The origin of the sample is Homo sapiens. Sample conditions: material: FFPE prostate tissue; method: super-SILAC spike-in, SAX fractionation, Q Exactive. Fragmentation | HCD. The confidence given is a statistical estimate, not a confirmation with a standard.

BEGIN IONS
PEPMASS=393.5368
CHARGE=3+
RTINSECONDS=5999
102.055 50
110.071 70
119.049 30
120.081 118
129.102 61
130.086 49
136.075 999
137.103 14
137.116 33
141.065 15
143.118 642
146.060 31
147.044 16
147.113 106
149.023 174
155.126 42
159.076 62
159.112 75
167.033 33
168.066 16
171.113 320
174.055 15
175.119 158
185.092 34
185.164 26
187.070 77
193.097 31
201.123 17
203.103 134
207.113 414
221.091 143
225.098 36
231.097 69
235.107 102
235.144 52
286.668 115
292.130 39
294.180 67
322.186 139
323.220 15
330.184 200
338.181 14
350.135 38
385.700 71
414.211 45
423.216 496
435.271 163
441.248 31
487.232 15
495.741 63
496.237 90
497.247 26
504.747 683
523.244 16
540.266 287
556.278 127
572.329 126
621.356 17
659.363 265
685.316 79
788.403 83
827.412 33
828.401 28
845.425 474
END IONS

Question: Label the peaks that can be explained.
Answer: 175.119 [y1], 322.186 [y2], 435.271 [y3], 572.329 [y4], 286.668 [y4(2+)], 659.363 [y5], 330.184 [y5(2+)], 788.403 [y6], 845.425 [y7], 423.216 [y7(2+)], 504.747 [y8(2+)], 540.266 [y9(2+)], 171.113 [b2], 385.700 [y6-H2O(2+)], 827.412 [y7-H2O], 828.401 [y7-NH3], 414.211 [y7-H2O(2+)], 495.741 [y8-H2O(2+)], 496.237 [y8-NH3(2+)], 143.118 [a2], 159.076 [internal-GE-CO], 187.070 [internal-GE], 193.097 [internal-YG-CO], 207.113 [internal-AY-CO], 221.091 [internal-YG], 225.098 [internal-SH], 235.107 [internal-AY], 292.130 [internal-AYG], 338.181 [internal-SHL], 350.135 [internal-YGE], 102.055 [imm. E], 110.071 [imm. H], 120.081 [imm. F], 136.075 [imm. Y]

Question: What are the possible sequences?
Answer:
  VAYGESHLFR [near certain]

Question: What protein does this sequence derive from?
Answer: Collagen alpha-1(VI) chain (COL6A1, P12109), residues 996 to 1005.